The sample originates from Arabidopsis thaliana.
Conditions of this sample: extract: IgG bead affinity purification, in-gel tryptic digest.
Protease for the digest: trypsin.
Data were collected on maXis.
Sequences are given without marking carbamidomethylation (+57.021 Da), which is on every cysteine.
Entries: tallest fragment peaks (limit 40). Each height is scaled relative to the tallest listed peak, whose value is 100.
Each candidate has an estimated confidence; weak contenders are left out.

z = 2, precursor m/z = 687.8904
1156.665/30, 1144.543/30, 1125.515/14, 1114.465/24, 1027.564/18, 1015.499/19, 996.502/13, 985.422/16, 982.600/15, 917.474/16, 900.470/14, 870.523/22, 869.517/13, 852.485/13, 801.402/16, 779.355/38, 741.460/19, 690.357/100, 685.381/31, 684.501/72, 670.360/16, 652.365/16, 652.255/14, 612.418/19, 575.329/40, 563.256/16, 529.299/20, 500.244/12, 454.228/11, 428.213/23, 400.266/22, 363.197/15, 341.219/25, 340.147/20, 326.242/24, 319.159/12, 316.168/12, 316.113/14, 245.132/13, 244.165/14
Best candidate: AFSSLQEVLRPK
Match probability: 0.99
Lower-ranked matches: none close
PTMs: none; Molecular formula: C62H103N17O18; Calculated mass: 1373.7667 Da; Intensity explained: 18%; Bonds covered: 8 of 11; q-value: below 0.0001; Stretches of unproven order: V8-L9, P11-K12
Fragment matches: 244.17 y(2), 400.27 y(3), 612.42 y(5), 652.37 y(11)^2, 741.46 y(6), 852.49 y(7)-NH3, 869.52 y(7), 982.60 y(8), 1156.67 y(10)